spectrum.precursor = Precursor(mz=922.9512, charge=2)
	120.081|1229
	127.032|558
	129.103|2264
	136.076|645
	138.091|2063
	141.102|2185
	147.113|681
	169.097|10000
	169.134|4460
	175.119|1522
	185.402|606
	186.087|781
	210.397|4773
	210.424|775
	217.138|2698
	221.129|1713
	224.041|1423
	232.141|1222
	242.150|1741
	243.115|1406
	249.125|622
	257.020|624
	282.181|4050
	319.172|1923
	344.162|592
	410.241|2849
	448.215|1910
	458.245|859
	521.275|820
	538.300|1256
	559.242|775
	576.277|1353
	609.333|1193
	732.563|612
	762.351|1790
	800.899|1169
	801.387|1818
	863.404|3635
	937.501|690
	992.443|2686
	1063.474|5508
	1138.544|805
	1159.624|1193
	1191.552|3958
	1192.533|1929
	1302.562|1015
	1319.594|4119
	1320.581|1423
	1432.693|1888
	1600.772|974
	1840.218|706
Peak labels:
m/z 1063.47: y(9)
m/z 1319.59: y(11)
m/z 282.18: int PAL
m/z 1191.55: y(10)
m/z 863.40: y(7)
m/z 410.24: int PALQ
m/z 217.14: a(2)
m/z 992.44: y(8)
m/z 319.17: y(3)
m/z 448.22: y(4)
m/z 1432.69: y(12)
m/z 762.35: y(6)
m/z 175.12: y(1)
m/z 576.28: y(5)
m/z 538.30: int PALQQ
m/z 232.14: y(2)
m/z 609.33: int PALQQA
m/z 800.90: y(14) 2+
m/z 1302.56: y(11)-NH3
m/z 1600.77: y(14)
m/z 559.24: y(5)-NH3
Proposed peptide: LMPALQQAETWQESGR, 99%
Elemental formula: C79H125N23O26S
Mass error: -0.5 ppm
Cleavages seen: 13 of 15
Protein match: Proline--tRNA ligase (proS, O31755)
Neutral mass: 1843.888 Da
Residues the ladder does not order: L1-M2, P3-A4

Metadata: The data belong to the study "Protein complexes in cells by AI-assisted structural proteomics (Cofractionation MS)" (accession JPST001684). This sample is of Bacillus subtilis subsp. subtilis str. 168 origin. Sample details: strain: 168. Digestion enzyme: trypsin. MS/MS acquired on Q Exactive.